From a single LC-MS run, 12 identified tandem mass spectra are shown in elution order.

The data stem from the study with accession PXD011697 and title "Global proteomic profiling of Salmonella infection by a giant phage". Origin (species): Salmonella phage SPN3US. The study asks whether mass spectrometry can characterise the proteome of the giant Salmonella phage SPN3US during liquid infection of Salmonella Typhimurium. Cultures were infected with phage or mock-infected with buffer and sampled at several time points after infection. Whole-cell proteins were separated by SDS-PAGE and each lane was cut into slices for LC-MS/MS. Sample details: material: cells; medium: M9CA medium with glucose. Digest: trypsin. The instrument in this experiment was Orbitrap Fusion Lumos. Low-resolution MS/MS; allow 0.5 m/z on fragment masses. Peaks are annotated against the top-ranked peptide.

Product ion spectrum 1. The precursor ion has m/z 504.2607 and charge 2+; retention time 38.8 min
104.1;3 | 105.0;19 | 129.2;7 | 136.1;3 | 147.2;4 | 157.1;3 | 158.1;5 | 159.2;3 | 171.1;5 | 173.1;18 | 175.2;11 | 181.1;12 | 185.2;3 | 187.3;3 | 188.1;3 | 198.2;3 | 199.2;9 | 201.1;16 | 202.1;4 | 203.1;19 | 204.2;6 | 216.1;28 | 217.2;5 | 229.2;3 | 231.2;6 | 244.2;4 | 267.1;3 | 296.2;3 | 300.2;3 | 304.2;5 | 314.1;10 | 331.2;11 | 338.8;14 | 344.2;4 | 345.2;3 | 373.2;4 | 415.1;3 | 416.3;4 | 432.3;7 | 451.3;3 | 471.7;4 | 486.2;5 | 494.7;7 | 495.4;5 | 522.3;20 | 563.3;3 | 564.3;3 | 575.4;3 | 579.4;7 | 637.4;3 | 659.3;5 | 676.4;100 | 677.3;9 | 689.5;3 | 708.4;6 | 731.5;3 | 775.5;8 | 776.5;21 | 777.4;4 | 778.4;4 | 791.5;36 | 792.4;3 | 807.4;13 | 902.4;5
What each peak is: 175.2 -> y1 | 522.3 -> y4 | 708.4 -> y6 | 807.4 -> y7 | 201.1 -> b2 | 300.2 -> b3 | 486.2 -> b5 | 157.1 -> y1-H2O | 158.1 -> y1-NH3 | 173.1 -> a2 | 136.1 -> immonium Y
Putative peptide: TVVADPSYR
Certainty: strong, 90%
Could also be: nothing close
Modifications: none | Chemical formula: C44H70N12O15 | Explained intensity: 18% | Bonds covered: 4 of 8 | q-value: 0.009 | Measured neutral mass: 1006.507 Da

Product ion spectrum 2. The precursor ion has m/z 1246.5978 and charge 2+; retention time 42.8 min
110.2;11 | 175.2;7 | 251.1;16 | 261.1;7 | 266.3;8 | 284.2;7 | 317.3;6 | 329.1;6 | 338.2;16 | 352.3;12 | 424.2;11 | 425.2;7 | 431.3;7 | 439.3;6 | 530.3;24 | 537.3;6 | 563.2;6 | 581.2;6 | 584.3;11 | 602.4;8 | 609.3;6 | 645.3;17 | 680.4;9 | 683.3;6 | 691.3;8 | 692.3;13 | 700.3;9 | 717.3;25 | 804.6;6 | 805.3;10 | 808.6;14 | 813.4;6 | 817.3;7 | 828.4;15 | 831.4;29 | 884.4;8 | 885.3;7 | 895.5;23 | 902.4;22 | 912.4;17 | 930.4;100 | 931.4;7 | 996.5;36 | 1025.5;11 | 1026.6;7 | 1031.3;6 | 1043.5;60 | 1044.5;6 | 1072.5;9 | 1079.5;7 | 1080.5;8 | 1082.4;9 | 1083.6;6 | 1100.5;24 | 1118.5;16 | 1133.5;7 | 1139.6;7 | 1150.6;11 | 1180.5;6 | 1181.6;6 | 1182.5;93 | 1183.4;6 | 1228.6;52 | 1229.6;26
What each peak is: 284.2 -> y2 | 431.3 -> y3 | 683.3 -> y5 | 884.4 -> y7 | 1031.3 -> y8 | 1082.4 -> y18++ | 329.1 -> b4 | 563.2 -> b6 | 700.3 -> b7 | 828.4 -> b8 | 1079.5 -> b10 | 266.3 -> y2-H2O | 1150.6 -> a11 | 110.2 -> immonium H
Putative peptide: ATVGYAHQHNVAVIM(+15.99)SNHDFHK
Certainty: strong, 90%
Could also be: nothing close
Modifications: oxidation on M15 | Chemical formula: C109H162N34O32S | Explained intensity: 12% | Bonds covered: 10 of 21 | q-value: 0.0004 | Measured neutral mass: 2491.181 Da

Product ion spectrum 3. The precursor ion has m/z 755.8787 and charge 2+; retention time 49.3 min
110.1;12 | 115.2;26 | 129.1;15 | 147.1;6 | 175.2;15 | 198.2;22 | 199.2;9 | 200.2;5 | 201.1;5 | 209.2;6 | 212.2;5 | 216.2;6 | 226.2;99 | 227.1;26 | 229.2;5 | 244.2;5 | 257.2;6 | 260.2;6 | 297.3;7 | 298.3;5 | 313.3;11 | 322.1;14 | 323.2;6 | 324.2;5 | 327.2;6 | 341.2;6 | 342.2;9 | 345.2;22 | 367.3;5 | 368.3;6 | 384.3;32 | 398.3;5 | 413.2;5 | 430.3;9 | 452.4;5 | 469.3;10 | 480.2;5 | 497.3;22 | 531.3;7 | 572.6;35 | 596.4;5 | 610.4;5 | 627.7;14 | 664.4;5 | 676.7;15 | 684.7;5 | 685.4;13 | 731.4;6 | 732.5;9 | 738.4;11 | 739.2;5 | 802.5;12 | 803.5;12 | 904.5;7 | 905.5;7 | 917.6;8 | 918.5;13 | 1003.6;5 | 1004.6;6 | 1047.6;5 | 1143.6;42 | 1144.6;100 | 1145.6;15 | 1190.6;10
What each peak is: 175.2 -> y1 | 345.2 -> y3 | 531.3 -> y5 | 731.4 -> y7 | 802.5 -> y8 | 917.6 -> y9 | 1143.6 -> y11 | 572.6 -> y11++ | 368.3 -> b4 | 257.2 -> y2-NH3 | 327.2 -> y3-H2O | 115.2 -> a2 | 212.2 -> a3
Putative peptide: AAPQPEDASLADAVR
Certainty: very strong, 99%
Could also be: nothing close
Modifications: none | Chemical formula: C63H103N19O24 | Explained intensity: 23% | Bonds covered: 7 of 14 | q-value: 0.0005 | Measured neutral mass: 1509.743 Da

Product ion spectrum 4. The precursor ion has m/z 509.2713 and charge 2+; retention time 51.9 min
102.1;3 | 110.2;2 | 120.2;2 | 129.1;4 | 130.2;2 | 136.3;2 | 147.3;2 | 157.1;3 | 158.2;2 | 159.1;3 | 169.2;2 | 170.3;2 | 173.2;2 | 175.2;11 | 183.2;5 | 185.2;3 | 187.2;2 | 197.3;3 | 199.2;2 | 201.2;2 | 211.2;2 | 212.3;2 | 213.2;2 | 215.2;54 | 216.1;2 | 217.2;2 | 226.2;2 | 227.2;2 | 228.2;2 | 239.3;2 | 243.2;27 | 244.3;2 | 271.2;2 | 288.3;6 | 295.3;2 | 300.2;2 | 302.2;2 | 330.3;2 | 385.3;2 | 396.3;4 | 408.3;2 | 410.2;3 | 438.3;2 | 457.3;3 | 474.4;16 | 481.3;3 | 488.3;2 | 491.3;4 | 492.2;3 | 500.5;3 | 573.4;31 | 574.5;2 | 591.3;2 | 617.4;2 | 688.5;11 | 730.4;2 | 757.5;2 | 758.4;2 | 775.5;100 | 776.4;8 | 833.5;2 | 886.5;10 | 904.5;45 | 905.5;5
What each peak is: 175.2 -> y1 | 288.3 -> y2 | 474.4 -> y3 | 573.4 -> y4 | 688.5 -> y5 | 775.5 -> y6 | 904.5 -> y7 | 243.2 -> b2 | 157.1 -> y1-H2O | 271.2 -> y2-NH3 | 457.3 -> y3-NH3 | 886.5 -> y7-H2O | 215.2 -> a2 | 500.5 -> prec-H2O++ | 159.1 -> immonium W | 574.5 -> y4 M+1 | 776.4 -> y6 M+1 | 905.5 -> y7 M+1
Putative peptide: IESDVWLR
Certainty: very strong, 99%
Could also be: nothing close
Modifications: none | Chemical formula: C46H72N12O14 | Explained intensity: 77% | Bonds covered: 7 of 7 | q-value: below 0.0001 | Measured neutral mass: 1016.528 Da

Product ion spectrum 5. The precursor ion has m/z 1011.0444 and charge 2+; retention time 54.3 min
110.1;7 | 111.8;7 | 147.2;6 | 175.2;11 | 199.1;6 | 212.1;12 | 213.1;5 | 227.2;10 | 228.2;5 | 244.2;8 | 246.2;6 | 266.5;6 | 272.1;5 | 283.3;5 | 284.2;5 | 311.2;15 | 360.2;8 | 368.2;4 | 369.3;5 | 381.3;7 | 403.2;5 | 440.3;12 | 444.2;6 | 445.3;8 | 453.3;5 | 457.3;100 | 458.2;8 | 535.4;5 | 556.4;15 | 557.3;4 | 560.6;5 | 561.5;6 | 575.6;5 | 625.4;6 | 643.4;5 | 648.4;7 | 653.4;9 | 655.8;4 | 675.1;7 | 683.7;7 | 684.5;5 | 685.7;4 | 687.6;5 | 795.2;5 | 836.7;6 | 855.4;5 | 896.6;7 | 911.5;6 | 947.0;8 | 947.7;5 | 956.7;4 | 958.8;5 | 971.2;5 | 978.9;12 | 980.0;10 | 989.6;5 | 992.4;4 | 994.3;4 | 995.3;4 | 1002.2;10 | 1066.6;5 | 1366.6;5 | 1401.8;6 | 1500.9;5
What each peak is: 147.2 -> y1 | 246.2 -> y2 | 360.2 -> y3 | 457.3 -> y4 | 556.4 -> y5 | 227.2 -> b2 | 369.3 -> b4 | 653.4 -> b6 | 1366.6 -> b14 | 440.3 -> y4-NH3 | 199.1 -> a2 | 625.4 -> a6 | 1002.2 -> prec-H2O++ | 110.1 -> immonium H | 458.2 -> y4 M+1 | 557.3 -> y5 M+1
Putative peptide: LLAAM(+15.99)HGTTTGPQAVVPNVK
Certainty: very strong, 99%
Could also be: nothing close
Modifications: oxidation on M5 | Chemical formula: C88H149N25O27S | Explained intensity: 42% | Bonds covered: 9 of 19 | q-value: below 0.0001 | Measured neutral mass: 2020.074 Da

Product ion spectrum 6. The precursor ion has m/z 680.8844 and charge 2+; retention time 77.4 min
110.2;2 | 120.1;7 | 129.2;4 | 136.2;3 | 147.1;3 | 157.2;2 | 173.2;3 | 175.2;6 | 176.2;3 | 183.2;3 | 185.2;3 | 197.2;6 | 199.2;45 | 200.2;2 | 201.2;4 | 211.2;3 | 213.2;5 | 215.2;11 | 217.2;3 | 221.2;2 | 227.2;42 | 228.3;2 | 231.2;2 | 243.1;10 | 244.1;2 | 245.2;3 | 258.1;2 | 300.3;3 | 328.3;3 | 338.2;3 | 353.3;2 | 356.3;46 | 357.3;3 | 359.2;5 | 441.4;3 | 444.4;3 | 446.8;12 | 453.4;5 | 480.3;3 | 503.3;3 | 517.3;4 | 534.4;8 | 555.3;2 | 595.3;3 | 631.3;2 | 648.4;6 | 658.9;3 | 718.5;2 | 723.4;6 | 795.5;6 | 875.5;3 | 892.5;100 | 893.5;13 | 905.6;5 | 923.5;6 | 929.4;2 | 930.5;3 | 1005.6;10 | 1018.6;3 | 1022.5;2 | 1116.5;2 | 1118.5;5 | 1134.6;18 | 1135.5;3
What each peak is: 175.2 -> y1 | 534.4 -> y4 | 648.4 -> y5 | 795.5 -> y6 | 892.5 -> y7 | 446.8 -> y7++ | 1005.6 -> y8 | 503.3 -> y8++ | 1134.6 -> y9 | 227.2 -> b2 | 356.3 -> b3 | 157.2 -> y1-H2O | 517.3 -> y4-NH3 | 631.3 -> y5-NH3 | 875.5 -> y7-NH3 | 1116.5 -> y9-H2O | 199.2 -> a2 | 328.3 -> a3 | 441.4 -> a4 | 120.1 -> immonium F | 136.2 -> immonium Y | 357.3 -> b3 M+1 | 893.5 -> y7 M+1 | 1135.5 -> y9 M+1
Putative peptide: LIEIPFNPVYR
Certainty: very strong, 99%
Could also be: nothing close
Modifications: none | Chemical formula: C66H101N15O16 | Explained intensity: 70% | Bonds covered: 7 of 10 | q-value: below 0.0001 | Measured neutral mass: 1359.754 Da

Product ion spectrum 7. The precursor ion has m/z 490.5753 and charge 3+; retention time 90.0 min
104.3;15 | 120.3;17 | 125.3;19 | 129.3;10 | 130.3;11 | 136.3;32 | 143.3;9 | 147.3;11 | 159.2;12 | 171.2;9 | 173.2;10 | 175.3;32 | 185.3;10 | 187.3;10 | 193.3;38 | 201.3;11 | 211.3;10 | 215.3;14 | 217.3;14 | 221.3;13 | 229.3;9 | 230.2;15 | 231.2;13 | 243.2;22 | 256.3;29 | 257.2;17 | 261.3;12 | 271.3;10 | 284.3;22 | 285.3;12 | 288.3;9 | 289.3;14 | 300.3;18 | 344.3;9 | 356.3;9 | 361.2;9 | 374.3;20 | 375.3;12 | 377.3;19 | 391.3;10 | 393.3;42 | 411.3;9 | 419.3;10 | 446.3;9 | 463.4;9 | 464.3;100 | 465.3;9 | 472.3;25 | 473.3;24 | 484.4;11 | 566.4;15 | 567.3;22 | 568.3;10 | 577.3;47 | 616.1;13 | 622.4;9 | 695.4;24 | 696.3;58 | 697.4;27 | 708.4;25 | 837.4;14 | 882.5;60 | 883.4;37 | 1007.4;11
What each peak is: 175.3 -> y1 | 393.3 -> y3 | 464.3 -> y4 | 577.3 -> y5 | 708.4 -> y6 | 837.4 -> y7 | 419.3 -> y7++ | 1007.4 -> y9 | 221.3 -> b2 | 463.4 -> b4 | 288.3 -> y2-H2O | 193.3 -> a2 | 289.3 -> y5++ or y2-NH3 | 104.3 -> immonium M | 136.3 -> immonium Y | 465.3 -> y4 M+1
Putative peptide: GYIEGLEMLASMR
Certainty: very strong, 99%
Could also be: nothing close
Modifications: none | Chemical formula: C63H104N16O20S2 | Explained intensity: 35% | Bonds covered: 8 of 12 | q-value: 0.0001 | Measured neutral mass: 1468.704 Da

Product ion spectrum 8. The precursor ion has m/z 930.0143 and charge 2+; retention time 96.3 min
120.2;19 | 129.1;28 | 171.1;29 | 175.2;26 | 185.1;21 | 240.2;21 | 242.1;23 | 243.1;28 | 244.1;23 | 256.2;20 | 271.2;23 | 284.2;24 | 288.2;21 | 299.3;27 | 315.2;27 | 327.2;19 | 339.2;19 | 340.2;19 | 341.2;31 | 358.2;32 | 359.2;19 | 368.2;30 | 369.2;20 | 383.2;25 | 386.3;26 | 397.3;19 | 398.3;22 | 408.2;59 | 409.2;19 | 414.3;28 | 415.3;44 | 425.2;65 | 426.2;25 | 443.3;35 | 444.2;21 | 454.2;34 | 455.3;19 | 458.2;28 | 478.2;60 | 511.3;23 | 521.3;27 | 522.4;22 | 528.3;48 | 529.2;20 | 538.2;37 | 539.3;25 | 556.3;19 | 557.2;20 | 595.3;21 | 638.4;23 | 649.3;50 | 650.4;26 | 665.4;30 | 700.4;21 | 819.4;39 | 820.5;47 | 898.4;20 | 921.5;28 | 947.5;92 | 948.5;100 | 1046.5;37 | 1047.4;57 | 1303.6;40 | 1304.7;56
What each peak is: 408.2 -> y4 | 521.3 -> y5 | 649.3 -> y7 | 819.4 -> y9 | 947.5 -> y11 | 1046.5 -> y12 | 1303.6 -> y15 | 315.2 -> b4 | 386.3 -> b5 | 443.3 -> b6 | 556.3 -> b7 | 700.4 -> b9 | 129.1 -> y1-H2O | 240.2 -> b3-H2O | 368.2 -> b5-H2O | 425.2 -> b6-H2O | 538.2 -> b7-H2O | 595.3 -> b8-H2O | 358.2 -> a5 | 528.3 -> a7 | 409.2 -> y4 M+1 | 426.2 -> b6-H2O M+1 | 650.4 -> y7 M+1
Putative peptide: SGIGAGIGSLVGAGIGALSSSK
Certainty: very strong, 99%
Could also be: nothing close
Modifications: none | Chemical formula: C79H139N23O28 | Explained intensity: 41% | Bonds covered: 11 of 21 | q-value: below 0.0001 | Measured neutral mass: 1858.014 Da

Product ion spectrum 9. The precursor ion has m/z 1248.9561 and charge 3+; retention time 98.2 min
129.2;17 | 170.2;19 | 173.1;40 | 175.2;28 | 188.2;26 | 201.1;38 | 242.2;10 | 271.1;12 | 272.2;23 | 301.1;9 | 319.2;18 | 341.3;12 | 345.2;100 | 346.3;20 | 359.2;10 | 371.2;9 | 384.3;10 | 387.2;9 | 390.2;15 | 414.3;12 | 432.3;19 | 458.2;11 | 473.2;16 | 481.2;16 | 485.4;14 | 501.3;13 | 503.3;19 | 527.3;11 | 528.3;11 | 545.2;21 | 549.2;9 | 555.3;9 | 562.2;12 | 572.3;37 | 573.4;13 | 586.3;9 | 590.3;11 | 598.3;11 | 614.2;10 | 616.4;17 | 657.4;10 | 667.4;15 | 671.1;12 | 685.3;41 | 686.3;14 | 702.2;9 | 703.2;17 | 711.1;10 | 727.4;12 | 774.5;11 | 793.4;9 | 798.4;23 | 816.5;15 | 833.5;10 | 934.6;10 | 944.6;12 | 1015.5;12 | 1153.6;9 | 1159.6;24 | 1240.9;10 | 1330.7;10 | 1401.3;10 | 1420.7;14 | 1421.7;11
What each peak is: 175.2 -> y1 | 345.2 -> y3 | 793.4 -> y7 | 1153.6 -> y11 | 1420.7 -> y14 | 1401.3 -> y27++ | 201.1 -> b2 | 272.2 -> b3 | 359.2 -> b4 | 590.3 -> b6 | 703.2 -> b7 | 816.5 -> b8 | 944.6 -> b9 | 1015.5 -> b10 | 341.3 -> b4-H2O | 501.3 -> b5-H2O | 572.3 -> b6-H2O | 685.3 -> b7-H2O | 798.4 -> b8-H2O | 173.1 -> a2 | 562.2 -> a6 | 934.6 -> y18++ or y27+++ | 573.4 -> b6-H2O M+1 | 686.3 -> b7-H2O M+1 | 1421.7 -> y14 M+1
Putative peptide: TVASC(+57.02)ALLQAATQLGYQTVGYKPVASGSEMTTDGLR
Certainty: strong, 90%
Could also be: nothing close
Modifications: carbamidomethylation on C5 | Chemical formula: C160H262N44O55S2 | Explained intensity: 51% | Bonds covered: 13 of 35 | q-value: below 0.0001 | Measured neutral mass: 3743.846 Da

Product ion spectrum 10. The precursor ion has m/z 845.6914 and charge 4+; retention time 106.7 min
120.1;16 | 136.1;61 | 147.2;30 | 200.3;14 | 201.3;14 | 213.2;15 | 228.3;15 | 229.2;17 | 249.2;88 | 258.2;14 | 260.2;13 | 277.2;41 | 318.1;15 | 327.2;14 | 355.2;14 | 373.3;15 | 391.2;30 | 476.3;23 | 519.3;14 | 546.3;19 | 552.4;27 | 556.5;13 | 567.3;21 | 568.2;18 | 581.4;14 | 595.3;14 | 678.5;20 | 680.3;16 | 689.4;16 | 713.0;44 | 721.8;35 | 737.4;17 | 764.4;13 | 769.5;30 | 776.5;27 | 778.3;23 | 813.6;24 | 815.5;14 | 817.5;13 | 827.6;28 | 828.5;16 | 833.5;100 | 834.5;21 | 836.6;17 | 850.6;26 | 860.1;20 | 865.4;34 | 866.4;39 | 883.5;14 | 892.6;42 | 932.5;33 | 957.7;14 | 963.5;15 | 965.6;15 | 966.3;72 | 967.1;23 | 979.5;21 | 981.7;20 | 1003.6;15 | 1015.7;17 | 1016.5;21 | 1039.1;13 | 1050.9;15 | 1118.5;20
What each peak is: 147.2 -> y1 | 260.2 -> y2 | 373.3 -> y3 | 689.4 -> y6 | 776.5 -> y7 | 833.5 -> y8 | 932.5 -> y9 | 1003.6 -> y10 | 1118.5 -> y11 | 595.3 -> y12++ | 277.2 -> b2 | 860.1 -> b16++ | 966.3 -> b18++ | 355.2 -> y3-H2O | 815.5 -> y8-H2O | 249.2 -> a2 | 136.1 -> immonium Y | 834.5 -> y8 M+1
Putative peptide: IYPDAALLVHPESPQSIVEMADAVGSTSQLIK
Certainty: strong, 90%
Could also be: nothing close
Modifications: none | Chemical formula: C150H243N37O49S | Explained intensity: 40% | Bonds covered: 13 of 31 | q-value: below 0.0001 | Measured neutral mass: 3378.736 Da

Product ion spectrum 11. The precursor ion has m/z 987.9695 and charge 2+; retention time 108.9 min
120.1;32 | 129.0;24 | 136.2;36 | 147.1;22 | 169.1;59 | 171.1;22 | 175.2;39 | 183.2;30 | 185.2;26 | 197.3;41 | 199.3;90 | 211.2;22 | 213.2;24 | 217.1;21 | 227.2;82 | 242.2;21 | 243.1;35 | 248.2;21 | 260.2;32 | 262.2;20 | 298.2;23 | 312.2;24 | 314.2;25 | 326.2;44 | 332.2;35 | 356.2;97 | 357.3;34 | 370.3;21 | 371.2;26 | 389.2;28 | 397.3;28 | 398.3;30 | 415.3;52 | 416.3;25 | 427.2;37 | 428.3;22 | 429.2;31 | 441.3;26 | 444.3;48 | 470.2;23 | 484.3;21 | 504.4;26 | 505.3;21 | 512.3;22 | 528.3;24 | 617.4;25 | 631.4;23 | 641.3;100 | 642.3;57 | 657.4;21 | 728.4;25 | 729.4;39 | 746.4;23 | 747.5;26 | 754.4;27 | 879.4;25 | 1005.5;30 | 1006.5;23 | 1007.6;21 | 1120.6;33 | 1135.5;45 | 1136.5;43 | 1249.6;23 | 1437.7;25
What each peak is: 175.2 -> y1 | 262.2 -> y2 | 504.4 -> y4 | 617.4 -> y5 | 746.4 -> y6 | 1005.5 -> y8 | 217.1 -> b2 | 332.2 -> b3 | 429.2 -> b4 | 528.3 -> b5 | 657.4 -> b6 | 728.4 -> b7 | 314.2 -> b3-H2O | 1006.5 -> y8 M+1
Putative peptide: TDDPVEAIEQMEIELSR
Certainty: very strong, 99%
Could also be: nothing close
Modifications: none | Chemical formula: C82H135N21O33S | Explained intensity: 17% | Bonds covered: 12 of 16 | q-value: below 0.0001 | Measured neutral mass: 1973.924 Da

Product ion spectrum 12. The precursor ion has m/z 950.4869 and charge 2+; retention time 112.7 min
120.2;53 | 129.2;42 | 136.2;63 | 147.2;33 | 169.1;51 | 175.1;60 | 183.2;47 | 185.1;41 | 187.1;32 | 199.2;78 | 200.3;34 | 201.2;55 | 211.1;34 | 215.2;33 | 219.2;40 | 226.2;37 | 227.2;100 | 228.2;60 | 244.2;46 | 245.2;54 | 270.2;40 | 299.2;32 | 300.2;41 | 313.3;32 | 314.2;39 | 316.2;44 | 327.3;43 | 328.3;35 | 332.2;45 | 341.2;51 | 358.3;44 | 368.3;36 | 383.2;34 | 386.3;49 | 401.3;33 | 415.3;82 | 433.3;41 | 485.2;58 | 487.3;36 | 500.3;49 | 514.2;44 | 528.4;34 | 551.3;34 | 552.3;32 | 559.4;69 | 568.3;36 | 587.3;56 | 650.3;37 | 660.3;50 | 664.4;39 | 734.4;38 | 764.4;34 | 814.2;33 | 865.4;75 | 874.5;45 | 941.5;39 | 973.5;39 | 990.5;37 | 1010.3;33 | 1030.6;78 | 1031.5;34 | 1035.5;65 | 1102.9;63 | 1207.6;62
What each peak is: 175.1 -> y1 | 500.3 -> y4 | 587.3 -> y5 | 734.4 -> y6 | 1035.5 -> y9 | 1207.6 -> y11 | 219.2 -> b2 | 332.2 -> b3 | 433.3 -> b4 | 314.2 -> b3-H2O | 415.3 -> b4-H2O | 865.4 -> y7 or b8 | 941.5 -> prec-H2O++ | 120.2 -> immonium F
Putative peptide: AFLTLFGDGIMFSPLDR
Certainty: very strong, 99%
Could also be: nothing close
Modifications: none | Chemical formula: C89H134N20O24S | Explained intensity: 25% | Bonds covered: 9 of 16 | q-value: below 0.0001 | Measured neutral mass: 1898.959 Da